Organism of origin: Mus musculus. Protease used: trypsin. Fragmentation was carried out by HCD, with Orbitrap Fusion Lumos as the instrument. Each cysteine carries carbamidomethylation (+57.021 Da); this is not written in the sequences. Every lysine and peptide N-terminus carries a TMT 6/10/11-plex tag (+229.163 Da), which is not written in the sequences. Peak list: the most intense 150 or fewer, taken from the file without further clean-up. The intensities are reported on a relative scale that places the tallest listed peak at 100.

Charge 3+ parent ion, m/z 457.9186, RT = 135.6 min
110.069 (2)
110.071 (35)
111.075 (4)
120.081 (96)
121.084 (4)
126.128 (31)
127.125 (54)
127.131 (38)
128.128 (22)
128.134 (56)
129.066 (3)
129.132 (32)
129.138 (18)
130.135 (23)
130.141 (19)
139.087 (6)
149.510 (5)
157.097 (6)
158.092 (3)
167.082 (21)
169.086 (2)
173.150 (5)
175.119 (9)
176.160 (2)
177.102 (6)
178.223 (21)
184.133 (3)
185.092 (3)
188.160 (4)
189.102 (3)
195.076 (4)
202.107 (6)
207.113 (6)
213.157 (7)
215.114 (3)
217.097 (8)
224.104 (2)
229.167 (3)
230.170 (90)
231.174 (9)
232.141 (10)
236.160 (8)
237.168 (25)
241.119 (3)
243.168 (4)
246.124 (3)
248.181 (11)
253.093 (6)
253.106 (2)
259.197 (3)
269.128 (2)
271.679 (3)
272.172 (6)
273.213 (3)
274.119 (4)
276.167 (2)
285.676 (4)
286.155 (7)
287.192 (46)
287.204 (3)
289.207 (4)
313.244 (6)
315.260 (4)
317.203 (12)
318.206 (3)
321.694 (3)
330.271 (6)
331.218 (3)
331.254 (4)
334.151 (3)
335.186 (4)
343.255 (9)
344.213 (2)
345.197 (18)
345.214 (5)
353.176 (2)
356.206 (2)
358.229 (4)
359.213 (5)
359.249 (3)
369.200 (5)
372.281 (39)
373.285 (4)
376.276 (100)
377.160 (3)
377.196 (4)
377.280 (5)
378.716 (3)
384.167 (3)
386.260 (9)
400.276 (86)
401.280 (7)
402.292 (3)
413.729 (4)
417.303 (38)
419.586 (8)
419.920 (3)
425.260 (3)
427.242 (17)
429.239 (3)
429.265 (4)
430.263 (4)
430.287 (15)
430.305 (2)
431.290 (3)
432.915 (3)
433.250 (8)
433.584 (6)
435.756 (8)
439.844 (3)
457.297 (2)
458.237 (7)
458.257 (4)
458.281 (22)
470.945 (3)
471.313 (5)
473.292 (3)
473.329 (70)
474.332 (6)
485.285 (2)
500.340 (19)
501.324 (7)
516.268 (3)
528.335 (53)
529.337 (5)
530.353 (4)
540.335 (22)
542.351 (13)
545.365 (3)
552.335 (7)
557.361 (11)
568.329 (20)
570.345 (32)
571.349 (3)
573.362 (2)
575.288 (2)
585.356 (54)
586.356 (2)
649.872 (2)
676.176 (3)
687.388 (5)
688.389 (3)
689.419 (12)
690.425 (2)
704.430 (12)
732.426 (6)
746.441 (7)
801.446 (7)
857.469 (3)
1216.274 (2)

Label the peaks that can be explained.
y1+ 376.276, y2+ 473.329, y2++ 237.168, b1+ 287.192, b2+ 400.276, b3+ 528.335, b4+ 585.356, b5+ 732.426, y1-NH3+ 359.249, y3-H3PO4+ 542.351, y3-H3PO4++ 271.679, y4-H3PO4+ 689.419, y4-H3PO4++ 345.214, y5-H3PO4+ 746.441, b4-NH3+ 568.329, b6-H3PO4+ 801.446, a1+ 259.197, a2+ 372.281, a3+ 500.340, a4+ 557.361, a5+ 704.430, precursor-H3PO4+++ 425.260, Imm-F 120.081, cleaved tag 230.170, reporter 126.128, reporter 127.125, reporter 127.131, reporter 128.128, reporter 128.134, reporter 129.132, reporter 129.138, reporter 130.135, reporter 130.141, Imm-F M+1 121.084, cleaved tag M+1 231.174, a2+ M+1 373.285, y1+ M+1 377.280, b2+ M+1 401.280, y2+ M+1 474.332, b3+ M+1 529.337, b4+ M+1 586.356, y4-H3PO4+ M+1 690.425

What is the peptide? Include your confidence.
{"GLQGFS[Phospho]PK": "99%"}

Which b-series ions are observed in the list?
b1, b2, b3, b4 and b5.